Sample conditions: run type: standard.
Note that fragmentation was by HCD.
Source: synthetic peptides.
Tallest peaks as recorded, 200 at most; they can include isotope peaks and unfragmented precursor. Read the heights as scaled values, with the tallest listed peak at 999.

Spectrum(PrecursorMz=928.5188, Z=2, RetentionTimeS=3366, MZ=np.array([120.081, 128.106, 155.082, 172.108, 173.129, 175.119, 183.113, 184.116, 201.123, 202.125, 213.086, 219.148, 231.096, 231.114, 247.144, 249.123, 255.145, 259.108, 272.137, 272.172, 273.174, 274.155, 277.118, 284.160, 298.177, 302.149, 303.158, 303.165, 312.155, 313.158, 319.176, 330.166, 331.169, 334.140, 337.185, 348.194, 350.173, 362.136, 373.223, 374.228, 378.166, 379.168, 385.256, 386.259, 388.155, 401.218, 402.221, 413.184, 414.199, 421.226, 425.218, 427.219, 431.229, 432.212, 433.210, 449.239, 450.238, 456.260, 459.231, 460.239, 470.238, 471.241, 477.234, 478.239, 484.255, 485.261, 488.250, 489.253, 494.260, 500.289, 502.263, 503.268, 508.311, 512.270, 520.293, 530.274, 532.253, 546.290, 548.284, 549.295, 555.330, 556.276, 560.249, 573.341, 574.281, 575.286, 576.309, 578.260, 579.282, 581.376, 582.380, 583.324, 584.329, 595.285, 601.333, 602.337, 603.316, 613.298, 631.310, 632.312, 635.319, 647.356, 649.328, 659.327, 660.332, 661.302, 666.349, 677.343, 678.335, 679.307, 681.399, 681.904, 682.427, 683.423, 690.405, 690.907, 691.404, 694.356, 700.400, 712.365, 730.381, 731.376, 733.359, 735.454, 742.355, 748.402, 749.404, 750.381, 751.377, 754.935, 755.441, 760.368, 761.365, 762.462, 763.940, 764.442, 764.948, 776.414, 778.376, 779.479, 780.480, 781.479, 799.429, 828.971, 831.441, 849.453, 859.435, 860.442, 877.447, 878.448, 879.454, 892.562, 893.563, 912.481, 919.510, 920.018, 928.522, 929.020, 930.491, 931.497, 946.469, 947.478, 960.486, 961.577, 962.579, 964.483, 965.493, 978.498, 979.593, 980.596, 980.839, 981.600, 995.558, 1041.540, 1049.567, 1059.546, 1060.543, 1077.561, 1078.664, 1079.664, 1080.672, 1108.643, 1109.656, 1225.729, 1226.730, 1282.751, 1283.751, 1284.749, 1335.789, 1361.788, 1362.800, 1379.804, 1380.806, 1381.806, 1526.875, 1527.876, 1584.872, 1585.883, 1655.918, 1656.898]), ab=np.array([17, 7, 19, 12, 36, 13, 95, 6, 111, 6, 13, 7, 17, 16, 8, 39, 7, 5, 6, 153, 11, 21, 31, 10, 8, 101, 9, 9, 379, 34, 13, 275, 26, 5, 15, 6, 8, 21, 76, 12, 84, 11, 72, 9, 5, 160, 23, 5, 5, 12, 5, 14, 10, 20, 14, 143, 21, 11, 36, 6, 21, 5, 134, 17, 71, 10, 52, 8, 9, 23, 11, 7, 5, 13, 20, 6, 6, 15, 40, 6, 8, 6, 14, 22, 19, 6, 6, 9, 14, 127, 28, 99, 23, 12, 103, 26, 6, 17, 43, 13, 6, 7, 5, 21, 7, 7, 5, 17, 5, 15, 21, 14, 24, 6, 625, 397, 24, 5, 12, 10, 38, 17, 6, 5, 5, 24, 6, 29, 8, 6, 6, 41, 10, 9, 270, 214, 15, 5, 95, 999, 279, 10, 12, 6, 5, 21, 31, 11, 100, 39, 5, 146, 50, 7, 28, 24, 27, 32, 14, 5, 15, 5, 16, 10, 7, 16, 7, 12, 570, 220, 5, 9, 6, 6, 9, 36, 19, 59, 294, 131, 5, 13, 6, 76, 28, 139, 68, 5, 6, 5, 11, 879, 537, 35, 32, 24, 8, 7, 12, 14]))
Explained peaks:
175.119 → y1
272.172 → y2
385.256 → y3
581.376 → y5
682.427 → y6
779.479 → y7
892.562 → y8
979.593 → y9
1078.664 → y10
1225.729 → y11
1282.751 → y12
1379.804 → y13
690.405 → y13++
1526.875 → y14
763.940 → y14++
1655.918 → y15
201.123 → b2
330.166 → b3
477.234 → b4
574.281 → b5
631.310 → b6
778.376 → b7
877.447 → b8
964.483 → b9
1077.561 → b10
1584.872 → b15
255.145 → y2-NH3
961.577 → y9-H2O
1361.788 → y13-H2O
681.399 → y13-H2O++
754.935 → y14-H2O++
183.113 → b2-H2O
312.155 → b3-H2O
556.276 → b5-H2O
613.298 → b6-H2O
760.368 → b7-H2O
859.435 → b8-H2O
946.469 → b9-H2O
1059.546 → b10-H2O
173.129 → a2
449.239 → a4
546.290 → a5
603.316 → a6
750.381 → a7
849.453 → a8
1049.567 → a10
919.510 → precursor-H2O++
928.522 → precursor++
155.082 → int(PG)
213.086 → int(TE-H2O)
219.148 → int(FV-CO)
231.096 → int(TE)
247.144 → int(FV)
249.123 → int(EF-CO)
259.108 → int(EF-H2O)
277.118 → int(EF)
298.177 → int(SLP)
302.149 → int(FPG)
378.166 → int(TEF)
401.218 → int(PGFV)
488.250 → int(PGFVS)
508.311 → int(PTPVL)
601.333 → int(PGFVSL)
120.081 → imm(F)
184.116 → b2-H2O iso1
202.125 → b2 iso1
273.174 → y2 iso1
313.158 → b3-H2O iso1
331.169 → b3 iso1
379.168 → int(TEF) iso1
386.259 → y3 iso1
402.221 → int(PGFV) iso1
450.238 → a4 iso1
478.239 → b4 iso1
489.253 → int(PGFVS) iso1
575.286 → b5 iso1
582.380 → y5 iso1
602.337 → int(PGFVSL) iso1
632.312 → b6 iso1
681.904 → y13-H2O++ iso1
690.907 → y13++ iso1
691.404 → y13++ iso2
751.377 → a7 iso1
755.441 → y14-H2O++ iso1
761.365 → b7-H2O iso1
764.442 → y14++ iso1
764.948 → y14++ iso2
780.480 → y7 iso1
781.479 → y7 iso2
860.442 → b8-H2O iso1
878.448 → b8 iso1
879.454 → b8 iso2
893.563 → y8 iso1
920.018 → precursor-H2O++ iso1
929.020 → precursor++ iso1
947.478 → b9-H2O iso1
962.579 → y9-H2O iso1
965.493 → b9 iso1
980.596 → y9 iso1
981.600 → y9 iso2
1060.543 → b10-H2O iso1
1079.664 → y10 iso1
1080.672 → y10 iso2
1226.730 → y11 iso1
1283.751 → y12 iso1
1284.749 → y12 iso2
1380.806 → y13 iso1
1381.806 → y13 iso2
1527.876 → y14 iso1
1585.883 → b15 iso1
Assignment: VTEFPGFVSLPTPVLPR
Assignment confidence: firm
Modifications: none | Theoretical neutral mass: 1855.0244 Da | Bonds covered: 14 of 16 | Observed mass: 1855.023 Da | Order taken from the database: V1-T2, P13-V14